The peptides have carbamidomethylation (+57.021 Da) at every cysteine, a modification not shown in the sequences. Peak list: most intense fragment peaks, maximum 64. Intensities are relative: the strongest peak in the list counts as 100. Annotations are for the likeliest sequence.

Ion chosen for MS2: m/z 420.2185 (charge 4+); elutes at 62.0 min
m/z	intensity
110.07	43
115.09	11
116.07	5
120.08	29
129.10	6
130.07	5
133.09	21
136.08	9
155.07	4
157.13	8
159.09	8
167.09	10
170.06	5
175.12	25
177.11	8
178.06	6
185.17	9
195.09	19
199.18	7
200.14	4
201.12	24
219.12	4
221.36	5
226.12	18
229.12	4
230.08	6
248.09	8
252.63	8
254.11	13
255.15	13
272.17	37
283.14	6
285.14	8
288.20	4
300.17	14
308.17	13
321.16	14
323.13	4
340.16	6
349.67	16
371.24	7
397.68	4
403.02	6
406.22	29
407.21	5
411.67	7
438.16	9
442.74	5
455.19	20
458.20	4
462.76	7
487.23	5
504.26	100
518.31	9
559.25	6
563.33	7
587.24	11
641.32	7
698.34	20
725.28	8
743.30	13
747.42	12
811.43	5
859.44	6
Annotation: y1 at 175.12 | y3 at 407.21 | y4 at 504.26 | y4^2 at 252.63 | y5 at 641.32 | y5^2 at 321.16 | y6 at 698.34 | y6^2 at 349.67 | y7 at 811.43 | y7^2 at 406.22 | y8^2 at 462.76 | b2 at 300.17 | y4-NH3 at 487.23 | a2 at 272.17 | int(GH-CO) at 167.09 | int(GH) at 195.09 | int(DL-CO) at 201.12 | int(PQ) at 226.12 | int(DL) at 229.12 | int(ND) at 230.08 | int(LGH) at 308.17 | int(PQN) at 340.16 | int(PQND) at 455.19 | Imm-H at 110.07 | Imm-W at 159.09
Suggested sequence: WLPQNDLLGHPMTR [99%]
Formula: C75H116N22O20S
Calculated mass: 1676.8457 Da
Share of listed intensity explained: 59%
Cleavages seen: 8 of 13
Precursor neutral mass: 1676.845 Da

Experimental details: Sample organism: Homo sapiens. Experimental condition: material: kidney tissue; method: LC-MS/MS, Q Exactive HF. The enzyme used for digestion was trypsin. Precursor fragmentation: HCD.